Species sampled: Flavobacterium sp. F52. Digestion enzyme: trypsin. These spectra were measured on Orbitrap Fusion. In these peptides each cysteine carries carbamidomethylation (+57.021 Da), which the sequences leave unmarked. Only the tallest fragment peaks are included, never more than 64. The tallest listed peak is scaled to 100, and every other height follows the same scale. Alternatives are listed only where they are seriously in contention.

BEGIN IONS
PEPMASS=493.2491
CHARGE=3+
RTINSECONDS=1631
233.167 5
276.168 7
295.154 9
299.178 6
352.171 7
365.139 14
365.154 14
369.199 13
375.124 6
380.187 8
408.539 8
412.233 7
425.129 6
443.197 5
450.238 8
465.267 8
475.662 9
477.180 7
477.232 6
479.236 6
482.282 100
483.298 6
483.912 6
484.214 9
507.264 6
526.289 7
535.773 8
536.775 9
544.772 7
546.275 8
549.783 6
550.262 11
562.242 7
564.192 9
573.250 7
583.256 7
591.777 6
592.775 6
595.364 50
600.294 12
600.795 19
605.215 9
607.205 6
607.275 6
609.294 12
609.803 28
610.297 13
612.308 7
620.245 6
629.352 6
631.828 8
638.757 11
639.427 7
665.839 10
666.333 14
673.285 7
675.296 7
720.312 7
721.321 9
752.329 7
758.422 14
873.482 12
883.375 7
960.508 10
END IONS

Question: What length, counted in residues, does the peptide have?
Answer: Length: 12 residues.

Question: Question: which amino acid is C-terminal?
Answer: Arginine, R.

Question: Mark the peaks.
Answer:
233.167,a2
295.154,y2-NH3
352.171,y3-NH3
369.199,y3
482.282,y4
535.773,y9-H2O++
544.772,y9++
595.364,y5
600.294,y10-H2O++
609.294,y10++
665.839,y11++
720.312,b6
758.422,y6
883.375,b7

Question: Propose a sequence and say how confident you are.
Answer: FIEESNYIIGHR
Assignment confidence: secure, 99%

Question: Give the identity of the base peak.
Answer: Identity of m/z 482.282: y4 - the last 4 residues (IGHR), charge 1+.